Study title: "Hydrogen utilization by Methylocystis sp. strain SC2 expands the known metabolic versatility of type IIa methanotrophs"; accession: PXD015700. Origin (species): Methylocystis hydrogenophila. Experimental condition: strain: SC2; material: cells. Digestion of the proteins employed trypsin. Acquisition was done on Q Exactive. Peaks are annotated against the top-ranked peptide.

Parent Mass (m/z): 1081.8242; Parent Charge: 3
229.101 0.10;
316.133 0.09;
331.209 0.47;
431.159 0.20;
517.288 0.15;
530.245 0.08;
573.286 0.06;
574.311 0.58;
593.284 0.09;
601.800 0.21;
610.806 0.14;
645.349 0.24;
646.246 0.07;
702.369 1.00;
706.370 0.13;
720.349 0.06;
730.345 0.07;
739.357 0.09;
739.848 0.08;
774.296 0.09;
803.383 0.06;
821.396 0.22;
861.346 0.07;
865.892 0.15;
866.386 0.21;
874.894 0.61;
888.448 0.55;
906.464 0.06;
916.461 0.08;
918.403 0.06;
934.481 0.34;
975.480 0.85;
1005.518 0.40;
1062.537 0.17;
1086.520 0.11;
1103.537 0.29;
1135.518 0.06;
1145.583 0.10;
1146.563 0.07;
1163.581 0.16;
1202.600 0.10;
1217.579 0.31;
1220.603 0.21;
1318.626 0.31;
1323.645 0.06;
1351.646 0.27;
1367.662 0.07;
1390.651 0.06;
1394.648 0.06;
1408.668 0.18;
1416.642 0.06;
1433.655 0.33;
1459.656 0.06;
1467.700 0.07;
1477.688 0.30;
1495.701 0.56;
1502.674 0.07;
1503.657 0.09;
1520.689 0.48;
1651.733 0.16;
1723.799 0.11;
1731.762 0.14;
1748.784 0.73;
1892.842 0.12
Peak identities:
229.101 → int(PM)
316.133 → int(SPM)
331.209 → y3
431.159 → int(PMSD)
517.288 → y4
573.286 → b11-H2O 2+
574.311 → y5
593.284 → b5
601.800 → b12-H2O 2+
610.806 → b12 2+
645.349 → y6
646.246 → int(PMSDTN)
702.369 → y7
706.370 → b6
720.349 → int(PWAHLD)
803.383 → b7-H2O
821.396 → b7
865.892 → y16-H2O 2+
866.386 → y16-NH3 2+
874.894 → y16 2+
888.448 → y8
916.461 → b8-H2O
918.403 → y17 2+
934.481 → b8
975.480 → y9
1005.518 → b9
1062.537 → b10
1086.520 → y10-NH3
1103.537 → y10
1145.583 → b11-H2O
1163.581 → b11
1202.600 → b12-H2O
1217.579 → y11
1220.603 → b12
1318.626 → y12
1323.645 → a13
1351.646 → b13
1390.651 → b14-H2O
1408.668 → b14
1416.642 → y13-NH3
1433.655 → y13
1467.700 → a15
1477.688 → b15-H2O
1495.701 → b15
1502.674 → y14-H2O
1503.657 → y14-NH3
1520.689 → y14
1651.733 → y15
1723.799 → b17
1731.762 → y16-NH3
1748.784 → y16
1892.842 → y18
Best candidate: TPWAHLDIAGTGMGSPMSDTNQSWGAGWGVR
Chance of being right: 0.99
Formula: C141H207N41O44S2 | Mass error: -4.8 ppm | Share of listed intensity explained: 94% | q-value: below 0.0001 | Protein: Probable cytosol aminopeptidase (pepA, A0ABX6EDY8) | Neutral mass: 3242.451 Da | Stretches of unproven order: T1-H5, G29-R31